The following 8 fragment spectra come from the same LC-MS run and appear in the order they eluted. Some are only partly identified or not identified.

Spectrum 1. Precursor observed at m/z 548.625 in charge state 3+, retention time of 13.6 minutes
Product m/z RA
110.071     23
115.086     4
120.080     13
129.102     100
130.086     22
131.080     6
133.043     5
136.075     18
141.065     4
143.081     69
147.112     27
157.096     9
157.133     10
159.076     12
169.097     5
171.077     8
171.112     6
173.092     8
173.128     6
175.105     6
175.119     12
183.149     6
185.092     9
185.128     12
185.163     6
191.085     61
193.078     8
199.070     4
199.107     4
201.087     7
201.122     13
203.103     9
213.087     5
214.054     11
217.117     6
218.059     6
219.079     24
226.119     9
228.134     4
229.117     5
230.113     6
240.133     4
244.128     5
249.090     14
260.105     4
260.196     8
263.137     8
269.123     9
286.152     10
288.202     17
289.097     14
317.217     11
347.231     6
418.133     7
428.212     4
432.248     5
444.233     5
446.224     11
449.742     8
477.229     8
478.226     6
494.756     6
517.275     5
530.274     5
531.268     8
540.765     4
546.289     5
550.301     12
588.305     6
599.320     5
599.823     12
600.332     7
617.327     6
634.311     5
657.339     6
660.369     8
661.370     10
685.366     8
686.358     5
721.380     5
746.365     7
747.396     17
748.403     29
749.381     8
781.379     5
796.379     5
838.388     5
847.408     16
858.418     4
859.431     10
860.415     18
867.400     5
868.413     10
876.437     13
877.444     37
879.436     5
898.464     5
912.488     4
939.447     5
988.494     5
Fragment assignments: 129.102 (y1-H2O); 147.112 (y1); 130.086 (y1-NH3); 860.415 (y8); 317.217 (y3); 446.224 (b4); 203.103 (a2); 263.137 (b5-H2O²⁺); 260.196 (y2); 749.381 (y14-NH3²⁺); 449.742 (b8²⁺); 746.365 (y7); 617.327 (y6); 213.087 (b2-H2O); 546.289 (y5); 432.248 (y4); 634.311 (y12-H2O²⁺); 898.464 (b8); 540.765 (b10-H2O²⁺); 428.212 (b4-H2O)
Shortlist:
#1 ETKSPIQNEANN[+0.9840]GLK | 60%
Measured neutral mass: 1642.853 Da

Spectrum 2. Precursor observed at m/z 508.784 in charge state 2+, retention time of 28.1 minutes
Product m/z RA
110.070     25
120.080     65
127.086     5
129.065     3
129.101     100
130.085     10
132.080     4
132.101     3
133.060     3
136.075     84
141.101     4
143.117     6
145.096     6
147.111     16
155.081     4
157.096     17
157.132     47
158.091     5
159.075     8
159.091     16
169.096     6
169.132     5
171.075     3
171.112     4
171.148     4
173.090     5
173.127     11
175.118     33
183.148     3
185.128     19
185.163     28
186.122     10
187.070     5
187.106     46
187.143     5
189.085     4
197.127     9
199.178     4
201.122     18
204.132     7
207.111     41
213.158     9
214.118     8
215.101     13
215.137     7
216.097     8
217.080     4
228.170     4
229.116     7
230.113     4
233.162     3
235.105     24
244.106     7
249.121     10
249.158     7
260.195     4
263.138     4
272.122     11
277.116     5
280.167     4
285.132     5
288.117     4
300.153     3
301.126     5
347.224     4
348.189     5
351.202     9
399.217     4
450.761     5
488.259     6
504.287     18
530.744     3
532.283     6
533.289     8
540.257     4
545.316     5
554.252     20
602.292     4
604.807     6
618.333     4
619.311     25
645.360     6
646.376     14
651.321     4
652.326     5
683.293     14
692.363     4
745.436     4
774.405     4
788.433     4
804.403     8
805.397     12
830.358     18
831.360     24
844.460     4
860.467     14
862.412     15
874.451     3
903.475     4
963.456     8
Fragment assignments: 129.101 (a2); 157.096 (b2); 147.111 (y1); 860.467 (y8); 646.376 (y6); 272.122 (b3); 130.085 (y1-NH3); 533.289 (y5); 652.326 (b7-H2O); 347.224 (y3); 745.436 (y7); 228.170 (y2-H2O)
Shortlist:
#1 VGDVIEGTVK | 85%
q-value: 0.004
Measured neutral mass: 1015.553 Da

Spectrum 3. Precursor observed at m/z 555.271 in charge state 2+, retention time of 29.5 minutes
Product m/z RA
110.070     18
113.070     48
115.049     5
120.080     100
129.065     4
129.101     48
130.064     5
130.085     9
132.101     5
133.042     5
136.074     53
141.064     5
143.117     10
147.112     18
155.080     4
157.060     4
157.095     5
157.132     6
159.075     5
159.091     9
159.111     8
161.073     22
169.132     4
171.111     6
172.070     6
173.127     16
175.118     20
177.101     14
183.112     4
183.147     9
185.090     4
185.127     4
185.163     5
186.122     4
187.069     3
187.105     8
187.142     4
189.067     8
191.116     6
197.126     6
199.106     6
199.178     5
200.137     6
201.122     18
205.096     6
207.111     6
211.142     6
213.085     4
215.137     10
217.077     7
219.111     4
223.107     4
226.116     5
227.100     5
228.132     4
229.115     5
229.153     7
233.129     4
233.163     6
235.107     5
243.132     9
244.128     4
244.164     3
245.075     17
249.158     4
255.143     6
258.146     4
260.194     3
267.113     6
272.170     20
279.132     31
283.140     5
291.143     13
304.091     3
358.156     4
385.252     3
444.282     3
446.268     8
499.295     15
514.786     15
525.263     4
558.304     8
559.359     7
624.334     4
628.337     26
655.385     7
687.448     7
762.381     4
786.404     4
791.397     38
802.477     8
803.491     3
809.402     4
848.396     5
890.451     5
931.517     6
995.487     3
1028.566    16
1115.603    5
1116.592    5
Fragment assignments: 120.080 (F immonium); 136.074 (Y immonium); 791.397 (y6); 628.337 (y5); 272.170 (y2); 175.118 (y1); 499.295 (y4); 255.143 (y2-NH3); 172.070 (b3); 115.049 (b2); 995.487 (y8); 385.252 (y3)
Shortlist:
#1 GGGFYENIPR | 99%
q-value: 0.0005
Measured neutral mass: 1108.527 Da

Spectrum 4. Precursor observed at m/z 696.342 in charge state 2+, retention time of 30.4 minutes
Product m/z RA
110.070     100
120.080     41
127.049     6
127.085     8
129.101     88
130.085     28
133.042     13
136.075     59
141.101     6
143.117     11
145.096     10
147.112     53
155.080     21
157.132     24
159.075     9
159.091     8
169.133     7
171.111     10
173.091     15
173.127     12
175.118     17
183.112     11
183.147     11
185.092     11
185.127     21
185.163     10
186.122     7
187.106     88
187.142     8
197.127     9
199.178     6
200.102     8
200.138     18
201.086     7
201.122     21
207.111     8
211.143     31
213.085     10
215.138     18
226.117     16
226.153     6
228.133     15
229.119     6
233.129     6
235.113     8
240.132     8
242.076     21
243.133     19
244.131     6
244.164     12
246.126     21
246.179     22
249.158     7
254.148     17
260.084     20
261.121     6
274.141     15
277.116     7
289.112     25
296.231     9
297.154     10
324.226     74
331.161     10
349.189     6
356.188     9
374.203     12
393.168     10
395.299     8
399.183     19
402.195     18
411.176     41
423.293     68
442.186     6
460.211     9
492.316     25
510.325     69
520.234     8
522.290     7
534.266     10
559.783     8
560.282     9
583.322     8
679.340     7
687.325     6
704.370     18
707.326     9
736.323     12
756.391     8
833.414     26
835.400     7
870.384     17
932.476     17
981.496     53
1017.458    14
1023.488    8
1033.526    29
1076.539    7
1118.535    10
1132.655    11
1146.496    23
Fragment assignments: 110.070 (H immonium); 129.101 (y1-H2O); 136.075 (Y immonium); 147.112 (y1); 981.496 (y8); 411.176 (b3); 120.080 (F immonium); 130.085 (y1-NH3); 1146.496 (b9); 246.179 (y2); 246.126 (a2); 870.384 (b7); 1017.458 (b8); 133.042 (a1); 736.323 (PQAYFE internal); 297.154 (PQA internal); 393.168 (b3-H2O); 707.326 (b6); 560.282 (y9²⁺ M+1); 559.783 (y9²⁺); 756.391 (y6); 522.290 (y4); 687.325 (prec-H2O²⁺)
Shortlist:
#1 C[+57.0215]LHPQAYFEVK | 99%
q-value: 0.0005
Measured neutral mass: 1390.669 Da

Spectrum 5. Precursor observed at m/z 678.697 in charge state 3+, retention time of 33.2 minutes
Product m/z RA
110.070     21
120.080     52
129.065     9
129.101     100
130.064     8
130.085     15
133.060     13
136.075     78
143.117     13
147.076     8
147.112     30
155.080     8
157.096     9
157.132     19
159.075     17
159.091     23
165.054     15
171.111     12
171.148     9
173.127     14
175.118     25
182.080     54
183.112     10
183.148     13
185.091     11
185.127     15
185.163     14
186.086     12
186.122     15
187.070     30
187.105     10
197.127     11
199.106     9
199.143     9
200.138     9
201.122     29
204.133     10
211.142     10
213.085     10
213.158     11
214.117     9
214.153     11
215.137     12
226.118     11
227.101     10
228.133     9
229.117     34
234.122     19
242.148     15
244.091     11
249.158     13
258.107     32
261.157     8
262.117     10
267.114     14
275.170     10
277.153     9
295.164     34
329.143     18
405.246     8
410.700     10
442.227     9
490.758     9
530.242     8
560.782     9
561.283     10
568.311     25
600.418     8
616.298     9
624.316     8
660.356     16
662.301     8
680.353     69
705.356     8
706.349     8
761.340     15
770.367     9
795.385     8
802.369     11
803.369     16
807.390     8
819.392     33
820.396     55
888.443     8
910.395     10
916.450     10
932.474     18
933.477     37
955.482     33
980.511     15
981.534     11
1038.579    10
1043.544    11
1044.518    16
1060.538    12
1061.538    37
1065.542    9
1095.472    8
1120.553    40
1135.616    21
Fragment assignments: 129.101 (y1-H2O); 258.107 (b3); 187.070 (b2); 147.112 (y1); 568.311 (y12²⁺); 1135.616 (y12); 110.070 (H immonium); 329.143 (b4); 159.075 (a2); 130.085 (y1-NH3); 186.122 (y2-H2O); 981.534 (y10); 187.105 (y2-NH3); 204.133 (y2); 275.170 (y3); 442.227 (b5); 624.316 (y13-NH3²⁺)
Shortlist:
#1 DAAAIVVEEPGLNSHAAIAGK with an M+1 precursor | 50%
#2 DAAALVVEEPGLNSHAAIAGK with an M+1 precursor | 50%
The sequence fits with Ile and with Leu.
Measured neutral mass: 2033.069 Da (M+1 peak)

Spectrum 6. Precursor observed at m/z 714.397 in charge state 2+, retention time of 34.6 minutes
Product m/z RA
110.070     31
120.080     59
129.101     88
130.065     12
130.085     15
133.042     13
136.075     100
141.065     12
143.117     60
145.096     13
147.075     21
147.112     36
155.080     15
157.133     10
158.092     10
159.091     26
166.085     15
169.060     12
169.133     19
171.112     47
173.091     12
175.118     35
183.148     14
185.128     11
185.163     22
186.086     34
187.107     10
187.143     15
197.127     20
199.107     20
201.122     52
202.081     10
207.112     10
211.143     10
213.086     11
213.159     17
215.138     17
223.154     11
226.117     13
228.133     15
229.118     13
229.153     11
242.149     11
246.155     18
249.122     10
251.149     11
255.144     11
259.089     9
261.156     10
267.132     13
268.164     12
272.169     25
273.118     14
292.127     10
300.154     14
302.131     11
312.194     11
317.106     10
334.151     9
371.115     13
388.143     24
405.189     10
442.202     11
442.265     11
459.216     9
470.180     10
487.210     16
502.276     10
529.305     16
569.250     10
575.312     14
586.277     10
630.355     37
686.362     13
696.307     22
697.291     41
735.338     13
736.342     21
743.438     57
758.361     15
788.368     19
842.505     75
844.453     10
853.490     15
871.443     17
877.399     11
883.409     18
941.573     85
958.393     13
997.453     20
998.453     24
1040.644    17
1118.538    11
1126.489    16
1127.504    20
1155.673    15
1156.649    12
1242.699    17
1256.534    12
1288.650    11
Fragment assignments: 941.573 (y9); 842.505 (y8); 743.438 (y7); 630.355 (y6); 175.118 (y1); 186.086 (b2); 272.169 (y2); 388.143 (b4); 1040.644 (y10); 1242.699 (y12); 487.210 (b5); 529.305 (y5); 1155.673 (y11); 273.118 (b3); 371.115 (b4-NH3); 268.164 (GIP internal); 169.060 (b2-NH3); 302.131 (SDV internal); 255.144 (y2-NH3); 317.106 (NSD internal); 586.277 (b6); 158.092 (a2); 569.250 (b6-NH3); 470.180 (b5-NH3); 459.216 (a5)
Shortlist:
#1 ANSDVVVITSGIPR | 99%
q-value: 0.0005
Measured neutral mass: 1426.779 Da

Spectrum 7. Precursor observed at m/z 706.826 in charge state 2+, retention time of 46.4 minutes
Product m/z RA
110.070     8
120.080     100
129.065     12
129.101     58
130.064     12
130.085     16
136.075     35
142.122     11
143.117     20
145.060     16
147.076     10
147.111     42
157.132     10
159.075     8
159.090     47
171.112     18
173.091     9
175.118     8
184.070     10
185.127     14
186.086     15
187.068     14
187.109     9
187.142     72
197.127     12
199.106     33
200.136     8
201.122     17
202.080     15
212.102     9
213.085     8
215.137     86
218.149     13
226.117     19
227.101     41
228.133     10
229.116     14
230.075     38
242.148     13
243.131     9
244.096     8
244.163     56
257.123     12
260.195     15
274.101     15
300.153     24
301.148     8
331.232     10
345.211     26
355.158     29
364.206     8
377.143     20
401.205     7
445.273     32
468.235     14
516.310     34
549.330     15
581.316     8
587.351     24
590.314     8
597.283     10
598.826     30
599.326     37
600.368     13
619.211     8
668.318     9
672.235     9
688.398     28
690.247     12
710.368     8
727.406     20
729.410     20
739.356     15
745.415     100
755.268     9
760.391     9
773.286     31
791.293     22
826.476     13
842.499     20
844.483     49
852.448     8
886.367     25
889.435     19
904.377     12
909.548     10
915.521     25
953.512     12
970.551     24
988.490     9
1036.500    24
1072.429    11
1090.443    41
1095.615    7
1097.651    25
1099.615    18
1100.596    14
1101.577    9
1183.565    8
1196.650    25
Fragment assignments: 120.080 (F immonium); 129.101 (y1-H2O); 159.090 (W immonium); 147.111 (y1); 230.075 (b2); 1036.500 (y8); 377.143 (b3); 889.435 (y7); 201.122 (y2-NH3); 130.085 (y1-NH3); 202.080 (a2); 218.149 (y2); 331.232 (y3); 760.391 (y6); 1183.565 (y9); 200.136 (y2-H2O)
Shortlist:
#1 NDFFENEWLAK | 95%
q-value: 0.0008
Measured neutral mass: 1411.637 Da

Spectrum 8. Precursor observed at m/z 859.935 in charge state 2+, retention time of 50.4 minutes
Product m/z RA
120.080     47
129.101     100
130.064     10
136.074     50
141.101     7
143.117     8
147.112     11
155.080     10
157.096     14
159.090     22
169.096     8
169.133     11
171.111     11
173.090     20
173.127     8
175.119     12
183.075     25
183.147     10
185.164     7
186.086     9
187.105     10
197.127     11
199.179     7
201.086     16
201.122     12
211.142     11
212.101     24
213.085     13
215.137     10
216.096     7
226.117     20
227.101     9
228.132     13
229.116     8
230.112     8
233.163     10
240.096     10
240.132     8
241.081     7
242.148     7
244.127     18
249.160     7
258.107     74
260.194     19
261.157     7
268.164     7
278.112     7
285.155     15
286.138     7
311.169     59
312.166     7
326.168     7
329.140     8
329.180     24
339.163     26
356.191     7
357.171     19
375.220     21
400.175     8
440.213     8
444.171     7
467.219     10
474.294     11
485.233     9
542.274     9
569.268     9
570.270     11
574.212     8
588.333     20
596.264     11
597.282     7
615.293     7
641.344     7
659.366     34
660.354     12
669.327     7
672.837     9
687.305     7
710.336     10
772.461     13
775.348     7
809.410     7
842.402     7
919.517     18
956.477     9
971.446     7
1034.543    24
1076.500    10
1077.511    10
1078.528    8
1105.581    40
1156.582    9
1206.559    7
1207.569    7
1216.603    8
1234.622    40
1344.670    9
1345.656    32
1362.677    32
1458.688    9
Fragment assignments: 129.101 (GV-CO internal); 258.107 (b3); 120.080 (F immonium); 1105.581 (y10); 1234.622 (y11); 659.366 (y6); 1345.656 (y12-NH3); 1362.677 (y12); 339.163 (b4-H2O); 183.075 (b2-H2O); 1034.543 (y9); 329.180 (a4); 375.220 (y3); 588.333 (y5); 173.090 (a2); 260.194 (y2); 357.171 (b4); 244.127 (DK internal); 919.517 (y8); 201.086 (b2); 285.155 (GVQ internal); 157.096 (GV internal); 228.132 (VQ internal); 772.461 (y7); 596.264 (b6-H2O); 474.294 (y4); 240.096 (b3-H2O); 233.163 (FL-CO internal); 467.219 (b5-H2O); 1344.670 (y12-H2O); 672.837 (y12-H2O²⁺); 186.086 (AN internal); 485.233 (b5); 1216.603 (y11-H2O); 230.112 (a3); 261.157 (FL internal); 444.171 (QEAD internal); 356.191 (AGVQ internal)
Shortlist:
#1 EAGVQEADFLANVDKL | 99%
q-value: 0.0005
Measured neutral mass: 1717.855 Da

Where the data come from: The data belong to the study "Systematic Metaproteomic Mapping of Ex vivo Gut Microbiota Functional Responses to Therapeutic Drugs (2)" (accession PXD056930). Sample conditions: organism: human gut metagenome; material: feces (ex vivo cultured gut microbiota). The peptides come from proteins digested with trypsin. Fragmentation by HCD; spectra measured on Orbitrap Exploris 480.